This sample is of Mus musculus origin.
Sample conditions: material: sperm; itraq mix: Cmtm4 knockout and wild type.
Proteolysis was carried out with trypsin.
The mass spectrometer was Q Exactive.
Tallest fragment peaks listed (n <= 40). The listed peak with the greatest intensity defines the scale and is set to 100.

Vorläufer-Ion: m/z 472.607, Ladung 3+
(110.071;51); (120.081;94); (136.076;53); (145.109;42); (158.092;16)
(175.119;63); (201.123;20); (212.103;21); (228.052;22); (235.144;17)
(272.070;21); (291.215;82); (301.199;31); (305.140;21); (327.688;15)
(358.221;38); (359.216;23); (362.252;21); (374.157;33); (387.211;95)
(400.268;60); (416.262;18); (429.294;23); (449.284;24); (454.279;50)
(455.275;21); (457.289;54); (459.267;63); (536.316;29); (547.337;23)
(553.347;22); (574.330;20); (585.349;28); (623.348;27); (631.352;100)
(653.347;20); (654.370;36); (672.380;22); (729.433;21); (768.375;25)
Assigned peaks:
y1 175.119
y4 416.262
y6 574.330
y7 631.352
b2 301.199
b3 358.221
b4 457.289
b5 585.349
b6 672.380
y1-NH3 158.092
b6-H2O 654.370
a4 429.294
tag ion 145.109
Interpretation: (+144.10)-VGGVQSLGGTGALR [high, 99%]
Modifications: an iTRAQ 4-plex tag on the N-terminus
Elemental formula: C57[13C]3H106N19[15N]O19
Calculated mass: 1414.8014 Da
Matched intensity: 33%
Source protein: Aspartate aminotransferase, cytoplasmic (Got1, P05201)
Species: Mus musculus
Measured neutral mass: 1414.799 Da
Residues whose order the peaks leave open: V1-G2, G9-T10, G11-L13